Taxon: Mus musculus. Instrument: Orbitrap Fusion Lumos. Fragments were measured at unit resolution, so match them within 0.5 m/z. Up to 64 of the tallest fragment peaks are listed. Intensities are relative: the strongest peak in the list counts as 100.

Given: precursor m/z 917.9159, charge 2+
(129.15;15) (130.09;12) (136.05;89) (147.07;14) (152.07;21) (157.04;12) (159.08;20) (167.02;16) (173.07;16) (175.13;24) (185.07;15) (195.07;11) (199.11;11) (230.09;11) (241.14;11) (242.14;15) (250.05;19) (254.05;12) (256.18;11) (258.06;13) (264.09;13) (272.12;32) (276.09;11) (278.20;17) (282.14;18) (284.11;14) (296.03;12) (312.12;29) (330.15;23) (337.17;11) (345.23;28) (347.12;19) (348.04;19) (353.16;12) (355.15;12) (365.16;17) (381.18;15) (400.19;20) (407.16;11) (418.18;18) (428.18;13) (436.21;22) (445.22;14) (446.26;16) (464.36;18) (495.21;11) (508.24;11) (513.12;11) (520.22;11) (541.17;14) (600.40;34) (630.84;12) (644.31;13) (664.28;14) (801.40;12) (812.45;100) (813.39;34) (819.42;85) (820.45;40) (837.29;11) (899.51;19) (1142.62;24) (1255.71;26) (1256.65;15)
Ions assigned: y1 +R at 175.13, y2 +P at 272.12, y3 +K at 400.19, y5 +AE at 600.40, y7 +PD at 812.45, y8^2 +D at 464.36, y10 +NT at 1142.62, y11 +L at 1255.71, y1-H2O at 157.04, b2-H3PO4 at 199.11, b3-H3PO4 at 296.03, y7+i at 813.39, y11+i at 1256.65
Suggested sequence: ES(ph)PSVLNTDPDAEKPR (likely) / ESPS(ph)VLNTDPDAEKPR (long shot)
Same sequence; the site is what is uncertain.
Species: Mus musculus
Precursor neutral mass: 1833.817 Da